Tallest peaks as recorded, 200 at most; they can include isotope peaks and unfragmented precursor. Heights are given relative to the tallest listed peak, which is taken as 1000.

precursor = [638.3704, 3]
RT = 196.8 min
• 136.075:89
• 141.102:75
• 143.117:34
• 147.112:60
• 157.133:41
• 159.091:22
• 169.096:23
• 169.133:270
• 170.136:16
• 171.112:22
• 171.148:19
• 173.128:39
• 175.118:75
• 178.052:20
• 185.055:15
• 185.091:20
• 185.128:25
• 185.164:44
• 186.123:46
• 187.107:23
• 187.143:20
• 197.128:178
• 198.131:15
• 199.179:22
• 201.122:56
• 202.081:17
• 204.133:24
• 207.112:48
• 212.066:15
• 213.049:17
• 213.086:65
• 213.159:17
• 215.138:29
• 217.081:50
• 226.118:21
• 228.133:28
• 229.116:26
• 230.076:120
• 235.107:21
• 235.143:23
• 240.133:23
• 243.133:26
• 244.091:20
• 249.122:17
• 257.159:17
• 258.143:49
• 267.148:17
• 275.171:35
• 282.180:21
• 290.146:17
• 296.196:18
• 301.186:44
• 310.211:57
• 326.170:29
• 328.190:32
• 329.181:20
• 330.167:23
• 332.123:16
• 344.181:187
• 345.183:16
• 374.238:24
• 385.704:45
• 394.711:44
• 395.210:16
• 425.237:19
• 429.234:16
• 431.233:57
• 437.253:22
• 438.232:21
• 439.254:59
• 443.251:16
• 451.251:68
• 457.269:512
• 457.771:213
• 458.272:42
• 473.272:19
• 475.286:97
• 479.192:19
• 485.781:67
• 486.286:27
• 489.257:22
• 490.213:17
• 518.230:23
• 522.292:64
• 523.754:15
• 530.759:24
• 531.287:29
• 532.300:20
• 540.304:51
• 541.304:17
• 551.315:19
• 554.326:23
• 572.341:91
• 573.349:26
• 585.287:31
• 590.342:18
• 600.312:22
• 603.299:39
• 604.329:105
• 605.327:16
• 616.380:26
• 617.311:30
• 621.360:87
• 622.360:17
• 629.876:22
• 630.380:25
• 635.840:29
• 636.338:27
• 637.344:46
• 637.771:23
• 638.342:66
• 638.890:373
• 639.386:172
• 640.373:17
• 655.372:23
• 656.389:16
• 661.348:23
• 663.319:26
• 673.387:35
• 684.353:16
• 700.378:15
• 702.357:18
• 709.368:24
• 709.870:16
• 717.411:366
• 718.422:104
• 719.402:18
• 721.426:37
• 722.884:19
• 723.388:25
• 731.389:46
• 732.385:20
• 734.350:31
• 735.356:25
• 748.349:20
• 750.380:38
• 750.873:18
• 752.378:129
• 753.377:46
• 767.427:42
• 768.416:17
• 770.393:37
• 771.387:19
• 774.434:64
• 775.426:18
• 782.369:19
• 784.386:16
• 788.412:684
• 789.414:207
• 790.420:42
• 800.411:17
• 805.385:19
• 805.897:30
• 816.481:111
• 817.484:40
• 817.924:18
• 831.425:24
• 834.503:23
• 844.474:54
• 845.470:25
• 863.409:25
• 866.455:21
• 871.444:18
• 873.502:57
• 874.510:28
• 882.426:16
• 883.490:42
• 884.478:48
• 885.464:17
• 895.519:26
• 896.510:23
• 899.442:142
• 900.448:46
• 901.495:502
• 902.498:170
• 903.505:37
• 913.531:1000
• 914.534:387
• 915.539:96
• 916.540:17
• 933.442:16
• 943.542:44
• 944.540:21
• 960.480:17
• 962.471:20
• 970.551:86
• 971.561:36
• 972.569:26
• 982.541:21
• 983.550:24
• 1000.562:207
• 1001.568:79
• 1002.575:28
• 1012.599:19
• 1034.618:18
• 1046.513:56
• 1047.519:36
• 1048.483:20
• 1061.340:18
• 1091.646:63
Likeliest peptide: K(cam)ISSVTDLVPVLETVQK
ID confidence: fair, 65%
Runners-up: (cam)-KISSVTDLVPVLETVQK [speculative, 25%]
Peak labels under the best match:
913.531,y8
788.412,b7
457.269,y8++
901.495,b8
914.534,y8 iso1
717.411,y6
169.133,int. VP-CO
457.771,y8++ iso1
789.414,b7 iso1
1000.562,b9
344.181,int. LET
197.128,int. VP
902.498,b8 iso1
816.481,y7
604.329,y5
475.286,y4
915.539,y8 iso2
572.341,b5
1001.568,b9 iso1
141.102,b2-H2O++
451.251,b8++
147.112,y1
439.254,int. PVLE
873.502,a8
310.211,int. LVP
201.122,int. IS
540.304,b10-H2O++
217.081,int. TD
258.143,y2-NH3
385.704,b7-H2O++
185.164,int. LV-CO
394.711,b7++
883.490,b8-H2O
790.420,b7 iso2
458.272,y8++ iso2
817.484,y7 iso1
173.128,int. IS-CO
903.505,b8 iso2
275.171,y2
673.387,b6
328.190,b6-H2O++
215.138,int. LE-CO
326.170,int. LET-H2O
874.510,a8 iso1
228.133,b4-H2O++
1002.575,b9 iso2
229.116,int. DL
895.519,y8-H2O
573.349,b5 iso1
243.133,int. LE
972.569,a9
374.238,y3
187.107,int. SV
169.096,int. SV-H2O
330.167,int. TDL
655.372,b6-H2O
554.326,b5-H2O
896.510,y8-NH3
282.180,b2-NH3
329.181,int. TVQ
1012.599,y9
473.272,b4
425.237,int. DLVP
296.196,int. VPV
916.540,y8 iso3
257.159,y2-H2O
213.159,int. LV
395.210,b7++ iso1
443.251,int. VLET
170.136,int. VP-CO iso1
605.327,y5 iso1
429.234,int. VTDL
345.183,int. LET iso1
700.378,y6-NH3
198.131,int. VP iso1

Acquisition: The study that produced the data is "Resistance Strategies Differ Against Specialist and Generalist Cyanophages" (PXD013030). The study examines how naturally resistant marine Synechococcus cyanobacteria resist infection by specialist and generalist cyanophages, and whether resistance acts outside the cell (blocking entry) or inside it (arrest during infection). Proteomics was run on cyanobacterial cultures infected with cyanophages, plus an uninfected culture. Recorded for this sample: organism: Synechococcus; treatment: cyanophage infection. Protease: trypsin. For these measurements the instrument was Q Exactive and fragmentation was done by HCD.